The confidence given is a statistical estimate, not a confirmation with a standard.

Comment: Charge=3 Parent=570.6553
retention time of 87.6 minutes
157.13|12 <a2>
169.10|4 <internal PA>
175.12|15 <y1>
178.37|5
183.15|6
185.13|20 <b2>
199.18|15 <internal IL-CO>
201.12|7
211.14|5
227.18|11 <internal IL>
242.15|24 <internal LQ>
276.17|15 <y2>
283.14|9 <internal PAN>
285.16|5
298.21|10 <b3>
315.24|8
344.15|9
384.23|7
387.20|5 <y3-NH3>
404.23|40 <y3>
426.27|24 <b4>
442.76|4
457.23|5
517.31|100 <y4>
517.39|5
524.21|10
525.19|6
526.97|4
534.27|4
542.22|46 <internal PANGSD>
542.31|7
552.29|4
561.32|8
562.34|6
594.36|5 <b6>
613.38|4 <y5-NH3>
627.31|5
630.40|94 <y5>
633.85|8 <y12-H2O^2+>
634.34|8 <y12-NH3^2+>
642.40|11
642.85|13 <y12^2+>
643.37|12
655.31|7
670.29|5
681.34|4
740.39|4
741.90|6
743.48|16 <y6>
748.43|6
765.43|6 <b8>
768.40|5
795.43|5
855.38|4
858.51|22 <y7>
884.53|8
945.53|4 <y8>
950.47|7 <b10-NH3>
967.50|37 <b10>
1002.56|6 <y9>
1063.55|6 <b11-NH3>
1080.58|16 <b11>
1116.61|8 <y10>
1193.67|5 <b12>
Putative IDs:
#1 LALQPANGSDILLQTR, probability 99%
Mods: none; Monoisotopic mass: 1708.9472 Da; Mass error: -1.8 ppm; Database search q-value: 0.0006; Source protein: (thale cress) hypothetical protein (AXX17_At5g56720, A0A178UDG0); Residues: 6-21; Taxon: Arabidopsis thaliana; Precursor neutral mass: 1708.944 Da; Cleavage: one end was not made by the enzyme; Stretches of unproven order: L1-A2, P5-A6

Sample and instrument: Organism(s): Arabidopsis thaliana. Purified TPLATE complex crosslinked with DSSO in solution, reduced, alkylated, Trypsin/LysC digested; nanoLC on 50 cm μPAC C18 column, Orbitrap Fusion Lumos data-dependent acquisition with stepped HCD. The digest was prepared with trypsin.